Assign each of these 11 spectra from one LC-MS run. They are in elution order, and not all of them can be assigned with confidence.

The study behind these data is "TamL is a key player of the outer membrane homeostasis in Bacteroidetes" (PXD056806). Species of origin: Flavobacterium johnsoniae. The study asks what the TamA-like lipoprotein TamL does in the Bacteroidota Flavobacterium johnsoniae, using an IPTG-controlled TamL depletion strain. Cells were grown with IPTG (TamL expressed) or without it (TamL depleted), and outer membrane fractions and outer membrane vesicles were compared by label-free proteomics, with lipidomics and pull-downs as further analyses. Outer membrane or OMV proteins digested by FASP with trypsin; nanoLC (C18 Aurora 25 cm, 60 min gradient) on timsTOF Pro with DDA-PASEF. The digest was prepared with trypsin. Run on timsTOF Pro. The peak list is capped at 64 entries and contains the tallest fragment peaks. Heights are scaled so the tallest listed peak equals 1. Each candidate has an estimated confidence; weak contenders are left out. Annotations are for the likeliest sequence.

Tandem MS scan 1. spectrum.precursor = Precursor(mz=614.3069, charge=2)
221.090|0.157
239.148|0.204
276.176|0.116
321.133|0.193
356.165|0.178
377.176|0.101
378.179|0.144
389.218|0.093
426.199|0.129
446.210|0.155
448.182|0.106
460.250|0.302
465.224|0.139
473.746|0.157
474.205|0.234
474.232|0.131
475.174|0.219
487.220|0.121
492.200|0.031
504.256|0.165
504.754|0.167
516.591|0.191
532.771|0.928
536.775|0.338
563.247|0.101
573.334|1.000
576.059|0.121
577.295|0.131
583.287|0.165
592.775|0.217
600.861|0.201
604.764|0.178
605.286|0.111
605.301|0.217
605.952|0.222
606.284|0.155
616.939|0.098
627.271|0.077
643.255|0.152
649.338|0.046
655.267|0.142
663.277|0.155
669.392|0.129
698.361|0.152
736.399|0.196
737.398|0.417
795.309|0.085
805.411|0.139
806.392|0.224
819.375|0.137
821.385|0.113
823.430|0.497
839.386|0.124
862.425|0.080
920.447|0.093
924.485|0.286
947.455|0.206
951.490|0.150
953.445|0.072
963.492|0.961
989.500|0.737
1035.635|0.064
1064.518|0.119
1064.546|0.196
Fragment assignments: 389.218 (y_3) | 460.250 (y_4) | 573.334 (y_5) | 736.399 (y_6) | 823.430 (y_7) | 924.485 (y_8) | 504.256 (y_9^2) | 1064.546 (y_10) | 532.771 (y_10^2) | 221.090 (b_2) | 492.200 (b_5) | 655.267 (b_6) | 839.386 (b_8) | 953.445 (b_9) | 805.411 (y_7-18) | 806.392 (y_7-17) | 989.500 (y_9-18) | 474.205 (b_5-18) | 821.385 (b_8-18) | 627.271 (a_6) | 605.301 (p-18^2) | 504.754 (y_9^2 M+1)
Peptide call: YGT[-18.0106]TSYIANQK [strong]
Bond coverage: 9 of 10
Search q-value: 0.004

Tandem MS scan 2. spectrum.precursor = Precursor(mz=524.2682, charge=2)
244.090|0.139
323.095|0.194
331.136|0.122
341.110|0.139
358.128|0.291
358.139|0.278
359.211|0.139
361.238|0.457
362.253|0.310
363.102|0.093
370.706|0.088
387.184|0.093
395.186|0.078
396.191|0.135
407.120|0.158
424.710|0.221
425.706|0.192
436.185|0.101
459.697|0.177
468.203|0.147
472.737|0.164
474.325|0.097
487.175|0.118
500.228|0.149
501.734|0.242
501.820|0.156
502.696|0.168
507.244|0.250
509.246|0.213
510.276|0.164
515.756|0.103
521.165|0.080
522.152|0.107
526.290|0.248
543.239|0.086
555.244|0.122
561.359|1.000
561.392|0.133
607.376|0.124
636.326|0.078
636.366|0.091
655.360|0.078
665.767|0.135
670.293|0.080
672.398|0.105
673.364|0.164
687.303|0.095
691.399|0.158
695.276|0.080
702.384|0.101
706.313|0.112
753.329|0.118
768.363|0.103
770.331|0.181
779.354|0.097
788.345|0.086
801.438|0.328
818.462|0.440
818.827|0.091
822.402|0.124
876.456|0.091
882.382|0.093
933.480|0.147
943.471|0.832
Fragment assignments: 361.238 (y_3) | 474.325 (y_4) | 561.359 (y_5) | 818.462 (y_7) | 933.480 (y_8) | 358.139 (b_3) | 487.175 (b_4) | 687.303 (b_6) | 788.345 (b_7) | 672.398 (y_6-18) | 673.364 (y_6-17) | 801.438 (y_7-17) | 341.110 (b_3-17) | 770.331 (b_7-18) | 515.756 (p-17^2)
Peptide call: NDQESITIK [very strong]
Bond coverage: 7 of 8
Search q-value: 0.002
Protein match: TonB-dependent receptor, plug (Fjoh_3092, A5FFB9)

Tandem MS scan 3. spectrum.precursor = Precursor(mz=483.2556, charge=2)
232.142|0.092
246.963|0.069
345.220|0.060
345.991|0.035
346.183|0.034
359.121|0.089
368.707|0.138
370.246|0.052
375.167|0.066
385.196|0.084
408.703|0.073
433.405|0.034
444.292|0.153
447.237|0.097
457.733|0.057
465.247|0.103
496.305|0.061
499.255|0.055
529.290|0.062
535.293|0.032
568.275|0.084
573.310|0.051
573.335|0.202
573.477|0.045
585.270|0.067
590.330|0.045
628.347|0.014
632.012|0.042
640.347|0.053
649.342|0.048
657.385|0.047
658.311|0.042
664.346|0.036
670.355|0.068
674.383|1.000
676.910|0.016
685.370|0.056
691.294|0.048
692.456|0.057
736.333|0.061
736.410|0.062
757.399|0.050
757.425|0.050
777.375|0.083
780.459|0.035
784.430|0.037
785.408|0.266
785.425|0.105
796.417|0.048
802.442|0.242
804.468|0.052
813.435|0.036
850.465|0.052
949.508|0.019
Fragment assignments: 232.142 (y_2) | 345.220 (y_3) | 444.292 (y_4) | 573.335 (y_5) | 674.383 (y_6) | 802.442 (y_7) | 784.430 (y_7-18) | 785.408 (y_7-17) | 375.167 (b_3-18)
Peptide call: YQTEVLGR [very strong]
Bond coverage: 6 of 7
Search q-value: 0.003
Protein match: TonB-linked outer membrane protein, SusC/RagA family (SAMN05444388_101374, A0A1M5GE35)

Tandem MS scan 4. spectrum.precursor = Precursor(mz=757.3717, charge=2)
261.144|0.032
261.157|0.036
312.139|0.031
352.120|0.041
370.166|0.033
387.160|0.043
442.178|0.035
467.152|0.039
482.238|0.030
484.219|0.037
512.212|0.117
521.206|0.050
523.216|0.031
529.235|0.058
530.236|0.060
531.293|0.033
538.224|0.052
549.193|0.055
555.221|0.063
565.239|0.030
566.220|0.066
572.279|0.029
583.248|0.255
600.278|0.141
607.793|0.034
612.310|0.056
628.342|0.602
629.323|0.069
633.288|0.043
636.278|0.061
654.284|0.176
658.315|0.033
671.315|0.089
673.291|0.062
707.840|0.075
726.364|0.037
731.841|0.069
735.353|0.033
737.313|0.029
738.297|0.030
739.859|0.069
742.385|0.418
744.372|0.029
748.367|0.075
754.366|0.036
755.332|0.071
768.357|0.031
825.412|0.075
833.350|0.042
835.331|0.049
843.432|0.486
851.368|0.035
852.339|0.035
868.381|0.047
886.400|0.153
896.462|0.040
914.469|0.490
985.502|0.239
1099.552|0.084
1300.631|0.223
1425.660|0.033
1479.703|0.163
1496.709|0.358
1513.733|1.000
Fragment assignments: 261.157 (y_2) | 531.293 (y_5) | 628.342 (y_6) | 742.385 (y_7) | 843.432 (y_8) | 914.469 (y_9) | 985.502 (y_10) | 1099.552 (y_11) | 1300.631 (y_13) | 707.840 (y_14^2) | 529.235 (b_5) | 600.278 (b_6) | 671.315 (b_7) | 886.400 (b_9) | 825.412 (y_8-18) | 896.462 (y_9-18) | 512.212 (b_5-17) | 583.248 (b_6-17) | 654.284 (b_7-17) | 755.332 (b_8-17) | 868.381 (b_9-18) | 572.279 (a_6) | 748.367 (p-18^2) | 1513.733 (p) | 387.160 (internal-SNNA) | 482.238 (internal-PNGVN)
Peptide call: VNSNNAATNPNGVNK [very strong]
Bond coverage: 10 of 14
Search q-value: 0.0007
Protein match: Outer membrane protein beta-barrel domain-containing protein (Fjoh_1311, A5FKD0)

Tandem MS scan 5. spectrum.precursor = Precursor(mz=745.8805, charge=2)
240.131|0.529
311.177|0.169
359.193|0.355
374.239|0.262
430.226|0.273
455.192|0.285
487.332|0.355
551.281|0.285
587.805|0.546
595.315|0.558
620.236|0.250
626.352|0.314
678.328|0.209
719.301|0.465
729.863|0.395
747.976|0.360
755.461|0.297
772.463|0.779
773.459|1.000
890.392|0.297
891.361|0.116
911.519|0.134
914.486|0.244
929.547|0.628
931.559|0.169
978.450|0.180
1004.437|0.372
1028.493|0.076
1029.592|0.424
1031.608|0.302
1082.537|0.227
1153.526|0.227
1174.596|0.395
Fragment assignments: 374.239 (y_3) | 487.332 (y_4) | 772.463 (y_7) | 1029.592 (y_10) | 595.315 (y_11^2) | 620.236 (b_6) | 719.301 (b_7) | 891.361 (b_9) | 1004.437 (b_10) | 911.519 (y_9-17)
Peptide call: TAEC[+57.0215]TGVN[+0.9840]GIIVQK [strong]
Bond coverage: 7 of 13
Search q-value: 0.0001

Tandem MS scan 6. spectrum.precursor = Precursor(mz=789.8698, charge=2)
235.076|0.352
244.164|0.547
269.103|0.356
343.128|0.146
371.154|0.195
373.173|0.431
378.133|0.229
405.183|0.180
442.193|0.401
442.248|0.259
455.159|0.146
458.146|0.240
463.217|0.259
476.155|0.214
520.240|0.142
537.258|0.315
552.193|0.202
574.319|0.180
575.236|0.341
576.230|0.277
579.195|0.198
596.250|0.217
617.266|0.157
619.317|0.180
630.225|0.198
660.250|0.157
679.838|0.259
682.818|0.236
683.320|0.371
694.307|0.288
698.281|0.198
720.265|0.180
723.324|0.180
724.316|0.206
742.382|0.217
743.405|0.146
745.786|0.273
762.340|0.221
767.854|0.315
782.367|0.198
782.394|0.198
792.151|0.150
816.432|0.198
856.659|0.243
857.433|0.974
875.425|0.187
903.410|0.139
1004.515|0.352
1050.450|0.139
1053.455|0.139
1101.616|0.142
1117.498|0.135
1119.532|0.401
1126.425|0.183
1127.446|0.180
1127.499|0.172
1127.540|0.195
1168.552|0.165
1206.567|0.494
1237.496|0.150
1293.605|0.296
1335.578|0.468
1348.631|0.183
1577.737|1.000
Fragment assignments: 244.164 (y_2) | 743.405 (y_7) | 857.433 (y_8) | 1004.515 (y_9) | 1119.532 (y_10) | 1206.567 (y_11) | 1293.605 (y_12) | 682.818 (y_13^2) | 373.173 (b_4) | 575.236 (b_6) | 1335.578 (b_13) | 442.193 (b_5-18) | 683.320 (y_13^2 M+1)
Peptide call: VDASSDFNGIDN[+0.9840]VPK [weak] or VDASSDFN[+0.9840]GIDNVPK [very weak]
Localization is not certain.
Protein match: Glucosamine-6-phosphate deaminase (nagB, A0A1M5IBR7)

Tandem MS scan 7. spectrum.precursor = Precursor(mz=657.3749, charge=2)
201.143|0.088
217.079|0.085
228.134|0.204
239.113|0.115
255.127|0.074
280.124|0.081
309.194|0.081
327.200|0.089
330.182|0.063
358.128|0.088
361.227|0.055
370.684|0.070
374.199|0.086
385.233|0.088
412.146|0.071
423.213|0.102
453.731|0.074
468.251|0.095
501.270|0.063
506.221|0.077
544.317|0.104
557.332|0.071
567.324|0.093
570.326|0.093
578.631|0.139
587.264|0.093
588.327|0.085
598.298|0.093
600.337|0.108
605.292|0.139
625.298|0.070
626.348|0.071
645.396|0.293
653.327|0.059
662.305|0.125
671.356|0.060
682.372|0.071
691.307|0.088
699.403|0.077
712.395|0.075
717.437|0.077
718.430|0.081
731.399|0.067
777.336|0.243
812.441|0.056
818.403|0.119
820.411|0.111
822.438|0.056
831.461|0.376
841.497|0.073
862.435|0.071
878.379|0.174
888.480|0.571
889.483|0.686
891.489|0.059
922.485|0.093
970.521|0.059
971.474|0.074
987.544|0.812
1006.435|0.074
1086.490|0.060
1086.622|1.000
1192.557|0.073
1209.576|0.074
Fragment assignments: 645.396 (y_6) | 831.461 (y_8) | 888.480 (y_9) | 987.544 (y_10) | 1086.622 (y_11) | 228.134 (b_2) | 327.200 (b_3) | 557.332 (y_5-17) | 699.403 (y_7-17) | 970.521 (y_10-17) | 309.194 (b_3-18)
Peptide call: NIVVGDAATINVK [strong]
Bond coverage: 5 of 12
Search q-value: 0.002

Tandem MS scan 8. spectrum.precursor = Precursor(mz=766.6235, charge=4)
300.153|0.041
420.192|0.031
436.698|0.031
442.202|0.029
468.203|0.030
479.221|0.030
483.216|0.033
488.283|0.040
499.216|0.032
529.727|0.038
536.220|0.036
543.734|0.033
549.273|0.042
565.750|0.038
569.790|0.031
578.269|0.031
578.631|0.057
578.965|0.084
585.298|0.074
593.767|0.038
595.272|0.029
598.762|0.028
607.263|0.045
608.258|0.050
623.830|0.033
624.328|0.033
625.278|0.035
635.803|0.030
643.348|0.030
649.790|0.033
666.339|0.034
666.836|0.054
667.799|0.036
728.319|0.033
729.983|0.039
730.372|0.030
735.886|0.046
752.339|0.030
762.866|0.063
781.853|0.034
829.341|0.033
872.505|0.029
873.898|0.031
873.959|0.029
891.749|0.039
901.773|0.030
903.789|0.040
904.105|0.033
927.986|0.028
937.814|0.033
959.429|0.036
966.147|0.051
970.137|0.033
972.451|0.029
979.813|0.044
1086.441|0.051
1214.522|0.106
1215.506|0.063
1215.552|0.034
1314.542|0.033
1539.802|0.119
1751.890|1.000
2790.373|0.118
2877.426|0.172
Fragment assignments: 872.505 (y_8) | 1539.802 (y_14) | 1751.890 (y_16) | 2790.373 (y_27) | 2877.426 (y_28) | 442.202 (b_4) | 607.263 (b_12^2) | 1215.552 (b_23^2) | 752.339 (b_7-18) | 598.762 (b_12-17^2)
Peptide call: WSVS[-18.0106]GDREDAAGVPDAPSHFQHTAGLVFK [very weak] or WS[-18.0106]VSGDREDAAGVPDAPSHFQHTAGLVFK [very weak] or WSVSGD[-18.0106]REDAAGVPDAPSHFQHTAGLVFK [very weak] or WSVSGDRED[-18.0106]AAGVPDAPSHFQHTAGLVFK [very weak]
Localization is not certain.

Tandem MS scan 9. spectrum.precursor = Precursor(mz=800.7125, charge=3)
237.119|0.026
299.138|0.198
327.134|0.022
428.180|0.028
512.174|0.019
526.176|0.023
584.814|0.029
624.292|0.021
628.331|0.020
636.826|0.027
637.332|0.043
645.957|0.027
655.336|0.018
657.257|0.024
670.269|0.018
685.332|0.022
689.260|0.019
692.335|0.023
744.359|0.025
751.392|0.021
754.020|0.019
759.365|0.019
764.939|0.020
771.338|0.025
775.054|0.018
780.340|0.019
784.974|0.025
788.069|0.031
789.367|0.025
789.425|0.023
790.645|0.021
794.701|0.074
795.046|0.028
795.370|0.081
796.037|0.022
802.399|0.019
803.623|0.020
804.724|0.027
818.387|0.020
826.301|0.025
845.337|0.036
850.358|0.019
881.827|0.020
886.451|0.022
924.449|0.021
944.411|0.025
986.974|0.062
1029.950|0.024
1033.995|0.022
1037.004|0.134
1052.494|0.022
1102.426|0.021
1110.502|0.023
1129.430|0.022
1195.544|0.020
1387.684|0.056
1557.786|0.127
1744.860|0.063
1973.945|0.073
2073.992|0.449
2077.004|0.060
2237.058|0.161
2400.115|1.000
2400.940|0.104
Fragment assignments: 637.332 (y_11^2) | 1387.684 (y_12) | 1557.786 (y_14) | 986.974 (y_17^2) | 2073.992 (y_18) | 2237.058 (y_19) | 327.134 (b_2) | 428.180 (b_3) | 657.257 (b_5) | 584.814 (y_10-18^2) | 628.331 (y_11-18^2) | 685.332 (y_12-18^2) | 1110.502 (y_19-17^2) | 826.301 (b_6-17) | 299.138 (a_2) | 794.701 (p-18^3) | 795.046 (p-17^3) | 2400.115 (p)
Peptide call: YYTDNWGINSHTFN[+0.9840]IETPVK [very weak] or YYTDNWGIN[+0.9840]SHTFNIETPVK [very weak]
Localization is not certain.

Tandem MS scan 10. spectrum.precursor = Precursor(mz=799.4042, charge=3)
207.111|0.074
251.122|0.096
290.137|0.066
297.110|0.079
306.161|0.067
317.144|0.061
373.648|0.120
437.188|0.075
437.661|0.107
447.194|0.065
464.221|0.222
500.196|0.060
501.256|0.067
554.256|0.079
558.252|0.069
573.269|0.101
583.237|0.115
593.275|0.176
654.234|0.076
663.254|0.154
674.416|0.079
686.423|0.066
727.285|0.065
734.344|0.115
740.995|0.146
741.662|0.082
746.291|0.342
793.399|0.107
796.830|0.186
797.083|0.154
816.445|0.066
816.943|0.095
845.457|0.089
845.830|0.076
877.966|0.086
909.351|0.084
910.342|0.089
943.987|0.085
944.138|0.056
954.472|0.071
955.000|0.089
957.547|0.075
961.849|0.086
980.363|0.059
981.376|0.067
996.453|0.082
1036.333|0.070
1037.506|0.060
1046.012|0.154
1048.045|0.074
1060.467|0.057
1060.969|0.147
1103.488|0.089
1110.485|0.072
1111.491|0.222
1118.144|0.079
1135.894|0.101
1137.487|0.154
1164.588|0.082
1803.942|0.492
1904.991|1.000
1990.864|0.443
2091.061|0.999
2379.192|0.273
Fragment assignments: no assignments
Peptide call: not identified

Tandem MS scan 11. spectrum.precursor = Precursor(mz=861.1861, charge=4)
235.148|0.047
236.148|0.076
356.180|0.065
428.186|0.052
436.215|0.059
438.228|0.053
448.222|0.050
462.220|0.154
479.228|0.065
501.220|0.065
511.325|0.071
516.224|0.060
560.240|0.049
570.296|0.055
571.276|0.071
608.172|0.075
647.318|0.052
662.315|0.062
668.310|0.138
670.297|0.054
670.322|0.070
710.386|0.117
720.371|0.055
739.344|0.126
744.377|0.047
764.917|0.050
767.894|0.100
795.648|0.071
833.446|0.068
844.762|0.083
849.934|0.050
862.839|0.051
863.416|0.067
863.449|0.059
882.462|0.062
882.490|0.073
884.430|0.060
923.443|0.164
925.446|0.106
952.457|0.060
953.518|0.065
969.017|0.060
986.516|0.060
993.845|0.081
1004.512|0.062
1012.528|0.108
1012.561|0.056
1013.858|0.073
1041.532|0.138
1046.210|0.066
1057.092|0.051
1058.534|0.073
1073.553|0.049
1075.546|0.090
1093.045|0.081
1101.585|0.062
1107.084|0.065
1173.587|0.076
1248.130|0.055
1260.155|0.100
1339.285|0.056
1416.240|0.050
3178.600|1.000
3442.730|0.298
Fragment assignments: 668.310 (y_6) | 739.344 (y_7) | 923.443 (y_9) | 462.220 (y_9^2) | 571.276 (y_11^2) | 1101.585 (y_20^2) | 1173.587 (y_22^2) | 3178.600 (y_31) | 969.017 (b_19^2) | 662.315 (y_13-18^2) | 986.516 (y_18-17^2) | 1093.045 (y_20-17^2) | 1041.532 (b_20-18^2) | 235.148 (a_2)
Peptide call: YVGSGFSVGLQGSVNKIDKYVTFAPSAPGHDSR at M+1 [moderate] or YVGSGFSVGLQ[+0.9840]GSVNKIDKYVTFAPSAPGHDSR [very weak]
Deamidation and a 13C precursor both add about 1 Da.
Protein match: Cell envelope biogenesis protein OmpA (BKM63_04650, A0A1J7CPQ2)